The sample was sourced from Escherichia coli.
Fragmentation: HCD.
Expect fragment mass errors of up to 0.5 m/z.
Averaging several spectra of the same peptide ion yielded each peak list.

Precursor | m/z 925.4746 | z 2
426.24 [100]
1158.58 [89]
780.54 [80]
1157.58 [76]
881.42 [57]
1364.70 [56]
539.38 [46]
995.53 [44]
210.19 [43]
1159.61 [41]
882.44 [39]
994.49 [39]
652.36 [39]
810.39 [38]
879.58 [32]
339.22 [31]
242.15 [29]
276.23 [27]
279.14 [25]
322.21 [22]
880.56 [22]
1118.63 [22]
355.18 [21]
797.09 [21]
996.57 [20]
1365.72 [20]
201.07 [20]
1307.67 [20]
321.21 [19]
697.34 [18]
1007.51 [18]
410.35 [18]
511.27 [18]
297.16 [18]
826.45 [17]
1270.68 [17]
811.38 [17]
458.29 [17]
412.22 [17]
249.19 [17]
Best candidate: LSGPMGGDQQVGAL[+6.0201]ISEGK
Probability: 98%
Molecular formula: C71[13C]6H130N22O28S; Share of listed intensity explained: 30%; From protein: Methylglyoxal synthase (mgsA, P0A731)
Peak annotations:
426.24 [100] unknown
1158.58 [89] unknown
780.54 [80] y8
1157.58 [76] unknown
881.42 [57] unknown
1364.70 [56] y14
539.38 [46] unknown
995.53 [44] unknown
210.19 [43] unknown
1159.61 [41] unknown
882.44 [39] unknown
994.49 [39] unknown
652.36 [39] y6
810.39 [38] unknown
879.58 [32] y9
339.22 [31] unknown
242.15 [29] unknown
276.23 [27] unknown
279.14 [25] unknown
322.21 [22] unknown
880.56 [22] y9 isotope
1118.63 [22] y11-NH3
355.18 [21] b4
797.09 [21] y16 2+
996.57 [20] unknown
1365.72 [20] y14 isotope
201.07 [20] b2
1307.67 [20] y13
321.21 [19] unknown
697.34 [18] b8-H2O
1007.51 [18] y10
410.35 [18] unknown
511.27 [18] unknown
297.16 [18] unknown
826.45 [17] unknown
1270.68 [17] unknown
811.38 [17] unknown
458.29 [17] a5
412.22 [17] unknown
249.19 [17] unknown